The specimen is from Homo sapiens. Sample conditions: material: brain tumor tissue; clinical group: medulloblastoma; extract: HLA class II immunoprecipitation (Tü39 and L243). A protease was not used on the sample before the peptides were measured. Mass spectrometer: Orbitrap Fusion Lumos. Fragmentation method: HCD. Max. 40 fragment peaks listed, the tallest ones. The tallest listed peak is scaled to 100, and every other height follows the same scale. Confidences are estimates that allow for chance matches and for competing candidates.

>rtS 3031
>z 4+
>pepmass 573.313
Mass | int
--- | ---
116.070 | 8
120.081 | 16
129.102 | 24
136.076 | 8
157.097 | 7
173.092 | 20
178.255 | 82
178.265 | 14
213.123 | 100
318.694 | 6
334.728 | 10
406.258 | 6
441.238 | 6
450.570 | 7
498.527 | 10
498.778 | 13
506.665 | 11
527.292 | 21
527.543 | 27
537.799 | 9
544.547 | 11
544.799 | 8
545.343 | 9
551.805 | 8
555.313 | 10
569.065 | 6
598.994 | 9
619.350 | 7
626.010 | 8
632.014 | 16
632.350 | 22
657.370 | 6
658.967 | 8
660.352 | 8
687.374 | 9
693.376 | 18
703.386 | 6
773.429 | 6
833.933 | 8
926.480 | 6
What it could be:
1. SPHGKDLLFKDSAHGFLKVPP (0.60)
Observed mass: 2289.223 Da
Assigned peaks: 116.070: y1 | 213.123: y2 | 527.292: y19⁴⁺ | 660.352: b18³⁺ | 693.376: b19³⁺ | 157.097: a2 | 569.065: precursor-NH3⁴⁺ | 120.081: imm F | 527.543: y19⁴⁺ M+1